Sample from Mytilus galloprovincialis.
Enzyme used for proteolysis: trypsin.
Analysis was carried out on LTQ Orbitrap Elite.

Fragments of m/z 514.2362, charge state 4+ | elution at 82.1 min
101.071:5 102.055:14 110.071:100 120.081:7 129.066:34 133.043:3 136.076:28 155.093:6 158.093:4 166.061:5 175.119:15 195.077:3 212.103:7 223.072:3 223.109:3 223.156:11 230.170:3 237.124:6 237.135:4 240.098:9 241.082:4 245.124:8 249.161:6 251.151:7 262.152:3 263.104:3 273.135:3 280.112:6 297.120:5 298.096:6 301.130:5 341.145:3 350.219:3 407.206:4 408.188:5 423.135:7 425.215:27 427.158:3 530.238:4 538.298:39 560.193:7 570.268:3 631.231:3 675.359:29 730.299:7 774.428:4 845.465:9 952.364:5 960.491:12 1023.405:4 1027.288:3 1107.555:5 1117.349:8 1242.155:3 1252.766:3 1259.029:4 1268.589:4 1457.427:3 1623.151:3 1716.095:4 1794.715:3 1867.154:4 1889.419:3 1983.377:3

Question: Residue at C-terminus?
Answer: Arginine, written R.

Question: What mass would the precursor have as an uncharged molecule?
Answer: The m/z less the proton mass (1.00728), all multiplied by 4, is 2052.916 Da.

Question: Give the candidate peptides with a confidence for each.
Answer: EQGATYHC(cam)FDAVHIYSR, probability 0.99

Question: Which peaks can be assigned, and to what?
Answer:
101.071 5 Q immonium
102.055 14 a1+
110.071 100 H immonium
120.081 7 F immonium
129.066 34 internal GA
133.043 3 C(cam) immonium
136.076 28 Y immonium
155.093 6 ?
158.093 4 y1-NH3+
166.061 5 ?
175.119 15 y1+
195.077 3 ?
212.103 7 ?
223.072 3 ?
223.109 3 ?
223.156 11 internal HI-CO
230.170 3 ?
237.124 6 ?
237.135 4 internal VH
240.098 9 b2-H2O+
241.082 4 b2-NH3+
245.124 8 y2-NH3+
249.161 6 ?
251.151 7 internal HI
262.152 3 y2+
263.104 3 internal FD
273.135 3 internal YH-CO
280.112 6 ?
297.120 5 b3-H2O+
298.096 6 internal HC(cam)
301.130 5 internal YH
341.145 3 ?
350.219 3 internal VHI
407.206 4 y3-H2O+
408.188 5 y3-NH3+
423.135 7 internal C(cam)FD
425.215 27 y3+
427.158 3 ?
530.238 4 ?
538.298 39 y4+
560.193 7 internal HC(cam)FD
570.268 3 ?
631.231 3 ?
675.359 29 y5+
730.299 7 ?
774.428 4 y6+
845.465 9 y7+
952.364 5 ?
960.491 12 y8+
1023.405 4 ?
1027.288 3 ?
1107.555 5 y9+
1117.349 8 ?
1242.155 3 ?
1252.766 3 ?
1259.029 4 ?
1268.589 4 ?
1457.427 3 ?
1623.151 3 ?
1716.095 4 ?
1794.715 3 ?
1867.154 4 ?
1889.419 3 ?
1983.377 3 ?

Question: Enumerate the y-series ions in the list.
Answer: y1, y2, y3, y4, y5, y6, y7, y8 and y9.

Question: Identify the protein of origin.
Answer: Uncharacterized protein (MGAL_10B075600, A0A8B6DVH4), residues 66 to 82.

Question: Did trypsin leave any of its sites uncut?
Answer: No missed cleavages.

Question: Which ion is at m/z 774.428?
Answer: The peak at m/z 774.428 is the ion y6+, which here means the last 6 residues (VHIYSR), charge 1+.